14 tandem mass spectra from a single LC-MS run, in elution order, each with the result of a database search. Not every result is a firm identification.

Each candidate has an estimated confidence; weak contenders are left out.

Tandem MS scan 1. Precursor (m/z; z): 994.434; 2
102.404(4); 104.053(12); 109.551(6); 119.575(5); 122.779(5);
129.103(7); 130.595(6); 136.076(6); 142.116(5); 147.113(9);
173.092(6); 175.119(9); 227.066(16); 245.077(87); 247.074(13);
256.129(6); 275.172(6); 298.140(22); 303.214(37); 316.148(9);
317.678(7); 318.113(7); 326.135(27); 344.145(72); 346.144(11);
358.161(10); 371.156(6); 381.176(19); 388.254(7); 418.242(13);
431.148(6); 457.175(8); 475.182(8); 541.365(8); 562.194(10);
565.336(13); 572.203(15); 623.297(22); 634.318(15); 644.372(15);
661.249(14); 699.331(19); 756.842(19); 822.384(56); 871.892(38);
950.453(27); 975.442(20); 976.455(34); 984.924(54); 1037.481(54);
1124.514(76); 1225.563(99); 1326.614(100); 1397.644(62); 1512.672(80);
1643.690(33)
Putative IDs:
#1 EDVMDATTSSQTSSEDRK selected as M+1 (0.99)
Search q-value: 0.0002 | Order taken from the database: E1-D2, T12-S13, S14-E15
Peak assignments:
M immonium 104.053
y1-H2O 129.103
y1 147.113
internal AT 173.092
b2-H2O 227.066
b2 245.077
internal MD 247.074
y2 303.214
a3 316.148
internal MDA 318.113
b3-H2O 326.135
b3 344.145
internal DVM 346.144
y3 418.242
b4-H2O 457.175
b4 475.182
b5-H2O 572.203
y5 634.318
b6 661.249
y13++ 699.331
y14++ 756.842
y7 822.384
y16++ 871.892
y8 950.453
parent-H2O++ 984.924
y9 1037.481
y10 1124.514
y11 1225.563
y12 1326.614
y13 1397.644
y14 1512.672

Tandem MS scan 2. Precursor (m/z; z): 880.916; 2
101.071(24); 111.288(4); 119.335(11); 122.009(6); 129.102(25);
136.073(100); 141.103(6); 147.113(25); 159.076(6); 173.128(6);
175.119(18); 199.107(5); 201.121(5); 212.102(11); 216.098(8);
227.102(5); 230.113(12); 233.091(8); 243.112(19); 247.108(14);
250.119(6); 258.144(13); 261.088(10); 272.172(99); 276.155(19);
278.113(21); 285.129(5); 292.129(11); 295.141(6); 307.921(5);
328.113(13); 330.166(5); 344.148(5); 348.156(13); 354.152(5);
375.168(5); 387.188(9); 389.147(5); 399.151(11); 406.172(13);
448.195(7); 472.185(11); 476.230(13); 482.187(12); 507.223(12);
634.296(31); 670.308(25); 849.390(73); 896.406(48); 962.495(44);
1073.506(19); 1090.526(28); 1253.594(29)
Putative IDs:
#1 YNQTYQLSQGTAEEK selected as M+1 (0.99)
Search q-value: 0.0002 | Order taken from the database: Y1-N2, S8-Q9, G10-T11, A12-E13
Peak assignments:
Q immonium 101.071
y1-H2O 129.102
Y immonium 136.073
y1 147.113
internal GT 159.076
internal LS-CO 173.128
internal LS 201.121
internal QT-H2O 212.102
internal SQ 216.098
internal QT 230.113
a2 250.119
y2-H2O 258.144
b2-NH3 261.088
y2 276.155
b2 278.113
internal YQ 292.129
y3-H2O 387.188
b3-NH3 389.147
b3 406.172
y4 476.230
b4 507.223
y6 634.296
y8 849.390
y9 962.495
y10-NH3 1073.506
y10 1090.526
y11 1253.594

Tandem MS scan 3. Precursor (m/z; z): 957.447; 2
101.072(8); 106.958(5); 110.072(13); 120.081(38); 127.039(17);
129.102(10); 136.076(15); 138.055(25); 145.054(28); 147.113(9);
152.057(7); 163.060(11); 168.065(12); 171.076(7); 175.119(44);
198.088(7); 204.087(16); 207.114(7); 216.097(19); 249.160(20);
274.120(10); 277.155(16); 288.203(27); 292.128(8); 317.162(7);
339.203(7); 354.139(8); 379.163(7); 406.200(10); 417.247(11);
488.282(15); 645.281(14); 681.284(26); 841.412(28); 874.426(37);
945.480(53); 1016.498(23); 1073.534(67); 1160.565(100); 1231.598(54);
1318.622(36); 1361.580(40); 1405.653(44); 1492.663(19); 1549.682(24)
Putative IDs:
#1 AGSFGSSSASGAANNASAELR selected as M+2 (0.99)
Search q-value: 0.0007 | Order taken from the database: A1-S3, F4-S6, N14-S17
Peak assignments:
a2 101.072
F immonium 120.081
y1 175.119
b3-H2O 198.088
b3 216.097
internal GSF-H2O 274.120
y2 288.203
internal GSF 292.128
internal SFGS 379.163
y3 417.247
y4 488.282
b8 681.284
y8 874.426
y9 945.480
y10 1016.498
y11 1073.534
y12 1160.565
y13 1231.598
y14 1318.622
y15 1405.653

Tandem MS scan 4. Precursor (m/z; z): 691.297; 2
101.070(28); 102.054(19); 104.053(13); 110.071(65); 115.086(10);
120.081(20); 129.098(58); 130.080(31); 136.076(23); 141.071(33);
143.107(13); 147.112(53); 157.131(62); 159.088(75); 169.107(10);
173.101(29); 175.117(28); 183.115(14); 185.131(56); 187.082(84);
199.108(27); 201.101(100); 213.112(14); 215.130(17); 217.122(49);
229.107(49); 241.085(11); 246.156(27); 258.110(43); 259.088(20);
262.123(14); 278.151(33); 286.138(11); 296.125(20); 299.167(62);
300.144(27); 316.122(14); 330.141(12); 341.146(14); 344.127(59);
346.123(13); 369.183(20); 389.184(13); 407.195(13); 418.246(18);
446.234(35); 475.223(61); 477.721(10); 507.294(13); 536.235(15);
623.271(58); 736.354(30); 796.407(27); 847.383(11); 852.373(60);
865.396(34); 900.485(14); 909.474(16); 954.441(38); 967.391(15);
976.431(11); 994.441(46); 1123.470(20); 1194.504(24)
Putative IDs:
#1 ADAEEEISEEMK selected as M+1 (0.99)
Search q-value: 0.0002 | Order taken from the database: A1-D2
Peak assignments:
E immonium 102.054
M immonium 104.053
y1 147.112
b3 258.110
y2 278.151
internal SEE 346.123
y3-H2O 389.184
y3 407.195
y4 536.235
y5 623.271
y6 736.354
y7-H2O 847.383
y7 865.396
y8-H2O 976.431
y8 994.441
y9 1123.470
y10 1194.504

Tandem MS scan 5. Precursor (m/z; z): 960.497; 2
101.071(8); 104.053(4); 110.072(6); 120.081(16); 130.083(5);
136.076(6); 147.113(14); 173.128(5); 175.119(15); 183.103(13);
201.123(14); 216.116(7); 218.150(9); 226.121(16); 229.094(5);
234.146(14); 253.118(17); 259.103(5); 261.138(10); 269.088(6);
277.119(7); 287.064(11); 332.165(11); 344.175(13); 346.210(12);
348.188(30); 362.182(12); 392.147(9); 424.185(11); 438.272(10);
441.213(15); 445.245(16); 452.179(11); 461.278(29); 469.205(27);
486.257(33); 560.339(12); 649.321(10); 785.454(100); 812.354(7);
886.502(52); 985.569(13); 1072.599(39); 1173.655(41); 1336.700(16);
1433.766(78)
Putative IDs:
#1 LSGNNPYTSVTPQVINSK selected as M+1 (0.98)
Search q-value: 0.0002 | Order taken from the database: L1-S2, G3-N5, P12-Q13
Peak assignments:
Q immonium 101.071
Y immonium 136.076
y1 147.113
a2 173.128
b2 201.123
internal NN 229.094
y2 234.146
internal SGN 259.103
y3 348.188
internal PQVI 438.272
y4 461.278
b5-NH3 469.205
y5 560.339
internal PYTSVT 649.321
y7 785.454
y8 886.502
y9 985.569
y10 1072.599
y11 1173.655
y12 1336.700
y13 1433.766

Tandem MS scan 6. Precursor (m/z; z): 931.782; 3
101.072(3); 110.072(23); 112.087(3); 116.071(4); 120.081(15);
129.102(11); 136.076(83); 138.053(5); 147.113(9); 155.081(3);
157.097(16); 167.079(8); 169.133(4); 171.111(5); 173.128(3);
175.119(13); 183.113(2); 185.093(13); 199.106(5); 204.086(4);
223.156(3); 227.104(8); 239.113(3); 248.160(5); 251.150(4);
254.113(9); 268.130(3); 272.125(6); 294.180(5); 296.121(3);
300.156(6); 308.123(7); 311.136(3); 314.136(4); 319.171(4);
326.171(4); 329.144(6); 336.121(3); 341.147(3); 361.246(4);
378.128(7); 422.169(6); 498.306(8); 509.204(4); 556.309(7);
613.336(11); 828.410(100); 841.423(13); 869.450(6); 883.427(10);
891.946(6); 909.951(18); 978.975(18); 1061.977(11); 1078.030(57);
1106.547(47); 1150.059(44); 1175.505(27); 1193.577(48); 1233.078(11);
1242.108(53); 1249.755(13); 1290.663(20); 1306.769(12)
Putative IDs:
#1 SGYPSSGPTSSTPAFRPEDELEHLTK selected as M+3 (0.90)
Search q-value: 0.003 | Order taken from the database: S1-Y3, P8-T9, P13-E22
Peak assignments:
H immonium 110.072
R-NH3 immonium 112.087
y2-NH3++ 116.071
F immonium 120.081
y1-H2O 129.102
Y immonium 136.076
y1 147.113
internal GP 155.081
internal PS-CO 157.097
internal PS-H2O 167.079
internal PT-CO 171.111
internal PS 185.093
internal PT 199.106
internal HL-CO 223.156
internal PE 227.104
y2 248.160
internal HL 251.150
internal PSS-H2O 254.113
internal PSS 272.125
b3 308.123
internal PSSG 329.144
y3 361.246
y4 498.306
y23+++ 828.410
y14++ 841.423
y15-NH3++ 883.427
y15++ 891.946
y17++ 978.975
y19++ 1078.030
y20++ 1106.547
y21++ 1150.059
y22++ 1193.577
y23-H2O++ 1233.078
y23++ 1242.108

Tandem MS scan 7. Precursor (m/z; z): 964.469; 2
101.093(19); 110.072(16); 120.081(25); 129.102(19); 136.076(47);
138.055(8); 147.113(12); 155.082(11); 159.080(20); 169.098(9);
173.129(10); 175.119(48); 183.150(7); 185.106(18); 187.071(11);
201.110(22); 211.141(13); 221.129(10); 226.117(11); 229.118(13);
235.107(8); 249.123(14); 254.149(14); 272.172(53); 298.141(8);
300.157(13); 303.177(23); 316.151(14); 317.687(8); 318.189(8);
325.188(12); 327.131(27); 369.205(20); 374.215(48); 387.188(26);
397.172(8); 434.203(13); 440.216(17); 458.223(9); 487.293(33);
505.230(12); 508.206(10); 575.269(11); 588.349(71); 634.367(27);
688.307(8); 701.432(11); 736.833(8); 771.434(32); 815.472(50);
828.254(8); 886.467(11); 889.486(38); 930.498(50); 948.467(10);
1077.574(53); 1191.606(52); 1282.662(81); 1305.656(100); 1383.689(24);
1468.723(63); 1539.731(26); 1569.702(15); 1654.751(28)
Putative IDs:
#1 ASIDAYNNFDNITLAQR selected as M+2 (0.99)
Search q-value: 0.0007 | Order taken from the database: A1-I3
Peak assignments:
F immonium 120.081
Y immonium 136.076
y1 175.119
internal DA 187.071
internal ID 229.118
internal AY 235.107
b3-H2O 254.149
internal SID-H2O 298.141
internal IDA 300.157
y2 303.177
internal SID 316.151
y3 374.215
b4 387.188
b5-H2O 440.216
b5 458.223
y4 487.293
y5 588.349
y6 701.432
y7 815.472
y8 930.498
y9 1077.574
y10 1191.606
y11 1305.656
y12 1468.723
y13 1539.731
y14 1654.751

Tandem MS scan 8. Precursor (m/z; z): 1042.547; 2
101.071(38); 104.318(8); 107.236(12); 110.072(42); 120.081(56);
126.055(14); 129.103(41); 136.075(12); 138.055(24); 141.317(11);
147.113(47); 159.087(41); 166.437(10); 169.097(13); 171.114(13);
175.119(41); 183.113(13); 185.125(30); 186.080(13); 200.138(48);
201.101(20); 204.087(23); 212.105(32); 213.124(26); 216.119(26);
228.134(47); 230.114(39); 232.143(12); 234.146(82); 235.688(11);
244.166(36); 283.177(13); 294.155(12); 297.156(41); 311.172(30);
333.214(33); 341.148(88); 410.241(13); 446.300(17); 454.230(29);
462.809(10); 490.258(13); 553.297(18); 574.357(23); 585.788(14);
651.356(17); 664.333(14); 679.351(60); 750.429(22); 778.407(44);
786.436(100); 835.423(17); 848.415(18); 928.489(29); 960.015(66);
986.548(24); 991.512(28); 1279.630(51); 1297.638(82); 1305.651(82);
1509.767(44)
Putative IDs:
#1 NLSLGGHVGFDSLPDQLVSK selected as M+1 (0.99)
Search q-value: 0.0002 | Order taken from the database: N1-L2, S3-H7, G9-D11, S12-L13, P14-D15
Peak assignments:
Q immonium 101.071
H immonium 110.072
F immonium 120.081
y1-H2O 129.103
y1 147.113
internal LG 171.114
a2 200.138
b2 228.134
y2 234.146
internal GHV 294.155
b3-H2O 297.156
y3 333.214
internal PDQ 341.148
b4-H2O 410.241
y4 446.300
internal LPDQ 454.230
internal PDQLV 553.297
y5 574.357
a7 651.356
b7 679.351
a8 750.429
b8 778.407
y7 786.436
y18++ 928.489
y9 986.548
b13-H2O 1279.630
b13 1297.638
y12 1305.651

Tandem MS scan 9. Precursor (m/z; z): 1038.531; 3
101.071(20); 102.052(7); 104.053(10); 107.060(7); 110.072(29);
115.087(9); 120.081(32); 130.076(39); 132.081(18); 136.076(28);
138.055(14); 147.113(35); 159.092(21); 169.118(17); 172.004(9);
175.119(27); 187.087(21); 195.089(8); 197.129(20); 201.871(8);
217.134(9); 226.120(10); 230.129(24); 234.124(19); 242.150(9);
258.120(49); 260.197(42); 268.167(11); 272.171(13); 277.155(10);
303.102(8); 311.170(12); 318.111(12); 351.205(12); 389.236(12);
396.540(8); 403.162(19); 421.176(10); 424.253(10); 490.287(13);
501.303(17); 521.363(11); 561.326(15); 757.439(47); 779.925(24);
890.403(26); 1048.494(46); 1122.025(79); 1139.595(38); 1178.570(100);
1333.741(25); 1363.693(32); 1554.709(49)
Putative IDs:
#1 AWEGDYITLRPDHPQSTGAFLPVATELK selected as M+1 (0.90)
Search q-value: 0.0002 | Order taken from the database: A1-W2, G4-I7, T8-H13, P14-Q15, S16-A19, P22-V23
Peak assignments:
Q immonium 101.071
H immonium 110.072
F immonium 120.081
Y immonium 136.076
y1 147.113
W immonium 159.092
internal PV 197.129
internal PQ 226.120
a2 230.129
b2 258.120
y2 260.197
internal PVA 268.167
internal YI 277.155
y3 389.236
y4 490.287
y5 561.326
y7 757.439
y15++ 779.925
b19++ 1048.494
b20++ 1122.025
y21++ 1139.595
b21++ 1178.570
y13 1333.741
y25++ 1363.693
b13 1554.709

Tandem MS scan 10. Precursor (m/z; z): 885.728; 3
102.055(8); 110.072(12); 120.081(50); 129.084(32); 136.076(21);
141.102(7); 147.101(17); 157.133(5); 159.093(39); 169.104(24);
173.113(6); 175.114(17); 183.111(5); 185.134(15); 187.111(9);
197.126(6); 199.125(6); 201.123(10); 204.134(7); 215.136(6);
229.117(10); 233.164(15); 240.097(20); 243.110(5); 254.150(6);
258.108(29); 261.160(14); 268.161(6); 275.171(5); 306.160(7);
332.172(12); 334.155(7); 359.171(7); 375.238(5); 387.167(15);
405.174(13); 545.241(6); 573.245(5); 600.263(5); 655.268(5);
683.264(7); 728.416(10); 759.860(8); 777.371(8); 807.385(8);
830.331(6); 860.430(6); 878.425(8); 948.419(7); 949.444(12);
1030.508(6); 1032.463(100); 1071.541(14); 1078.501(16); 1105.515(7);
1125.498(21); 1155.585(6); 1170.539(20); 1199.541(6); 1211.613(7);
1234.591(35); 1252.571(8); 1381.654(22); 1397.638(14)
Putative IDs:
#1 EQFWPAVC(mmts)EHFGVEATGEESSIR selected as M+1 (0.99)
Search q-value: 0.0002 | Order taken from the database: E1-Q2, P5-A6, V7-E9, G12-V13, G17-S20, S21-R23
Peak assignments:
a1 102.055
H immonium 110.072
F immonium 120.081
W immonium 159.093
internal SI-H2O 183.111
internal SI 201.123
internal VE 229.117
b2-H2O 240.097
b2 258.108
internal FW-CO 306.160
internal FW 334.155
y3 375.238
b3-H2O 387.167
b3 405.174
b4-H2O 573.245
internal PAVC(mmts)EH 683.264
y14++ 759.860
y7 777.371
y8 878.425
y17++ 948.419
y9 949.444
y19++ 1032.463
y10 1078.501
y20++ 1125.498
y12 1234.591
y13 1381.654

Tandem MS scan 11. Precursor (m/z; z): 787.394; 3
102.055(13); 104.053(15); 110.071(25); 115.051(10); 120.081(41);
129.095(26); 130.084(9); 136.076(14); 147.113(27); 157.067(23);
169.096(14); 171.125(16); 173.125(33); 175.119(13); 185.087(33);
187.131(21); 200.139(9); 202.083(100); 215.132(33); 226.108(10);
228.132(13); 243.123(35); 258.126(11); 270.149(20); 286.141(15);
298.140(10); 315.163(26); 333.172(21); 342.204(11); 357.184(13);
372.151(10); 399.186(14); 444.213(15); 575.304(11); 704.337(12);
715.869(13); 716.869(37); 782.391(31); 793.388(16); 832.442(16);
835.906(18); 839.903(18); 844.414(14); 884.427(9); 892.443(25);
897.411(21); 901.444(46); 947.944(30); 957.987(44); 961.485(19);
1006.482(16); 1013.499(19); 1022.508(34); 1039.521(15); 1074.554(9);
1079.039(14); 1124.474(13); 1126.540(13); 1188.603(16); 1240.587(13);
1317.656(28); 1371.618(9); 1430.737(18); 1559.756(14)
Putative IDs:
#1 SNLELNQEIENLEKELEGEK selected as M+2 (0.99)
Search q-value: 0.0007 | Order taken from the database: S1-N2, L16-E17, G18-E19
Peak assignments:
E immonium 102.055
y1-NH3 130.084
y1 147.113
internal NL-CO 200.139
b2 202.083
internal NL 228.132
b3-NH3 298.140
b3 315.163
y3 333.172
internal NQE 372.151
b4 444.213
y5 575.304
y6 704.337
y12++ 715.869
y7 832.442
y14-NH3++ 835.906
y14++ 844.414
b15++ 892.443
y15++ 901.444
y16++ 957.987
y8 961.485
b17++ 1013.499
y17++ 1022.508
y9 1074.554
y18++ 1079.039
y10 1188.603
y11 1317.656
y12 1430.737
y13 1559.756

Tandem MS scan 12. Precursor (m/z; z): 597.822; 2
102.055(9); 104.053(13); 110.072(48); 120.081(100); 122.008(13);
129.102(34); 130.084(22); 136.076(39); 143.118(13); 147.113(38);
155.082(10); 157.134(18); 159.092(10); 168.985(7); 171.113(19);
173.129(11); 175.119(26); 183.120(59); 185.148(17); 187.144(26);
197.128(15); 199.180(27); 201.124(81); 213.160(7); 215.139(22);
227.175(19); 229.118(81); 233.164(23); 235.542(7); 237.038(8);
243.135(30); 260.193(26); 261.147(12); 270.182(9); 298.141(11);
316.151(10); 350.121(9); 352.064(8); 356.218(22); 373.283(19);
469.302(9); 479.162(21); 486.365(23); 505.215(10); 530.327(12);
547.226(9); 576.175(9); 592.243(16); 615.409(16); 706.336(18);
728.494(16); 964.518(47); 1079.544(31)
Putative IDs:
#1 LDSC(mmts)LELLIK selected as M+2 (0.99)
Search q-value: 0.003 | Order taken from the database: none
Peak assignments:
E immonium 102.055
y1-H2O 129.102
y1-NH3 130.084
y1 147.113
a2 201.124
b2 229.118
y2 260.193
b3-H2O 298.141
b3 316.151
internal SC(mmts)L 350.121
internal DSC(mmts) 352.064
internal LEL 356.218
y3 373.283
internal LELL 469.302
internal SC(mmts)LE 479.162
y4 486.365
internal C(mmts)LEL 505.215
y5 615.409
y6 728.494
y8 964.518
y9 1079.544

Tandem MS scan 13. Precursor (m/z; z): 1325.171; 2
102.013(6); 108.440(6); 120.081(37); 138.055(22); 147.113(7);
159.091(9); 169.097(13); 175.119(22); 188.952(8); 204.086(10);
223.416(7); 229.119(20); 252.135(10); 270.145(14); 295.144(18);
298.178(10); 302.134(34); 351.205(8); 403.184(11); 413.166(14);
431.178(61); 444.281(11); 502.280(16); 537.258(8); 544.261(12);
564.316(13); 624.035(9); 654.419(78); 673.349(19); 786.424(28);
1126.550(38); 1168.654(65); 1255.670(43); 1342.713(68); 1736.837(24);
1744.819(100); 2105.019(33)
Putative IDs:
#1 SDVEIPATVTAFSFEDDAVPLSPLK selected as M+1 (0.90)
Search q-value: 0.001 | Order taken from the database: S1-V3, P6-V19, P20-L21, S22-L24
Peak assignments:
F immonium 120.081
y1 147.113
internal PAT-H2O 252.135
internal PAT 270.145
internal PLS 298.178
b3 302.134
a4 403.184
b4-H2O 413.166
b4 431.178
y4 444.281
b5 544.261
y6 654.419

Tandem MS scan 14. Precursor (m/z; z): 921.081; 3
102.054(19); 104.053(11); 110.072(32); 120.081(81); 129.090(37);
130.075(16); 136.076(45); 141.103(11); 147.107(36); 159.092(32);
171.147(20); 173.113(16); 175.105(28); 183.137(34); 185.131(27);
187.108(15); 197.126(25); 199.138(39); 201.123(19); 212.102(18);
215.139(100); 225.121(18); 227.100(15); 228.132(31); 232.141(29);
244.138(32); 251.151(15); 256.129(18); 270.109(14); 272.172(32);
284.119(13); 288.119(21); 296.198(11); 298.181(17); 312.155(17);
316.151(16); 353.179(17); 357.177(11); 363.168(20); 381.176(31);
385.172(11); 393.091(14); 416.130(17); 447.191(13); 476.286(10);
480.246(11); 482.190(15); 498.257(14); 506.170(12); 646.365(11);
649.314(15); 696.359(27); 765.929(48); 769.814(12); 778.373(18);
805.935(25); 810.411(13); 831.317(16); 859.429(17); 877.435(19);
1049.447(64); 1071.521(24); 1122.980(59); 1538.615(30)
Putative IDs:
#1 EISSVFPDAYIHLGGDEVSFDC(mmts)WK selected as M+1 (0.60)
Peak assignments:
a1 102.054
H immonium 110.072
F immonium 120.081
Y immonium 136.076
W immonium 159.092
a2 215.139
b2-H2O 225.121
internal LGG 228.132
b3-H2O 312.155
y3 482.190
b5-H2O 498.257
y13++ 769.814
y6 831.317
y18++ 1049.447
y19++ 1122.980
y13 1538.615

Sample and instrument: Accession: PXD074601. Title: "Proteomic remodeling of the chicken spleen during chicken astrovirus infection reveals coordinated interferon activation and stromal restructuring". Material from Gallus gallus was analysed. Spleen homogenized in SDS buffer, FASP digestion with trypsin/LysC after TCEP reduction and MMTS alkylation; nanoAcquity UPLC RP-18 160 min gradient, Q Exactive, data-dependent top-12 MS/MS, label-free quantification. The digestion used trypsin. The spectra were recorded on Q Exactive.